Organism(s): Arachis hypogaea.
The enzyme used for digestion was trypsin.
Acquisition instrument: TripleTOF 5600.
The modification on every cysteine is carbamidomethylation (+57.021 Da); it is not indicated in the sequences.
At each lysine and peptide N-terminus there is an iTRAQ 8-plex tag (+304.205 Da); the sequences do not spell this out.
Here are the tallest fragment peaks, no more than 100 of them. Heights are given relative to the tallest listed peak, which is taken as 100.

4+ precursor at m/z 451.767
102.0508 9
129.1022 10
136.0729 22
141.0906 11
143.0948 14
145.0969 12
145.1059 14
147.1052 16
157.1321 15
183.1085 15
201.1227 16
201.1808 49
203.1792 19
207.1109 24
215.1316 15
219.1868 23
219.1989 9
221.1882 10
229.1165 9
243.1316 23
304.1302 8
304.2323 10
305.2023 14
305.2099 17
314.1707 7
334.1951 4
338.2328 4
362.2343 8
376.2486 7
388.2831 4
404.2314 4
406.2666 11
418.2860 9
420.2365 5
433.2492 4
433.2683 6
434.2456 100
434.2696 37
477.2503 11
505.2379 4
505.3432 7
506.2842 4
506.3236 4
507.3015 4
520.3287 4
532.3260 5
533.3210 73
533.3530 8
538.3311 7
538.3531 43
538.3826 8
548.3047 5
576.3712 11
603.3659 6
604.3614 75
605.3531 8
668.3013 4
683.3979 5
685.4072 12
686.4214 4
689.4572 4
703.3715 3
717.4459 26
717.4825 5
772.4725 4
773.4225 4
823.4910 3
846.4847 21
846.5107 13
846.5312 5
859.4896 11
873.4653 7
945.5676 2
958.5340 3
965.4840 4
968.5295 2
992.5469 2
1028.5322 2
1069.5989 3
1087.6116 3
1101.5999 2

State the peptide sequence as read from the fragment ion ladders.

Neutral mass 1803.039 Da (precursor m/z 451.767, 4+).

y ions read from the C-terminal end; the starting point is water plus a proton (19.018):
y2 538.3531: +519.3353 = a gap that may be K(+304.21) + S (this step gives no order)
y3 685.4072: +147.0541 = F
y5 859.4896: +174.0824 = perhaps S + S
y7 1087.6116: +228.1220 = a gap that may be D + L/I, or E + V (this step gives no order)
The last y ion falls 716.43 short of MH+, which corresponds to residues not identified by this step

We read the b series from the N-terminus, starting from a proton (1.007):
b2 533.3210: +532.3137 = a gap that may be D + L/I, or E + V, or M + P, after taking off the terminal +304.21 (this step gives no order)
b3 604.3614: +71.0404 = A
b4 717.4459: +113.0845 = L/I
b5 846.4847: +129.0388 = E
b6 945.5676: +99.0829 = V

The steps fix <gap 532.3137>ALEV<gap 174.0824>F<gap 519.3353>, where a mass stands for residues that they leave open. L = Leu or Ile.

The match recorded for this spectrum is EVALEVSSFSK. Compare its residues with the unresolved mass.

The gap of 532.3137 is [iTRAQ8plex]-EV, calculated 532.316.
The gap of 174.0824 is SS, calculated 174.064.
The gap of 519.3353 is SK[iTRAQ8plex], calculated 519.332.
Whole peptide: calculated 1803.024 Da, measured 1803.039.

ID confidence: probable
Competing matches: EVAIEVSSFSK (outside chance)
Peak labels for the leading candidate: y2 at 538.3531, y3 at 685.4072, y5 at 859.4896, y6 at 958.5340, y7 at 1087.6116, b2 at 533.3210, b3 at 604.3614, b4 at 717.4459, b5 at 846.4847, b6 at 945.5676, y7-18 at 1069.5989, b8-18 at 1101.5999, a1 at 406.2666, a3 at 576.3712, ALE internal at 314.1707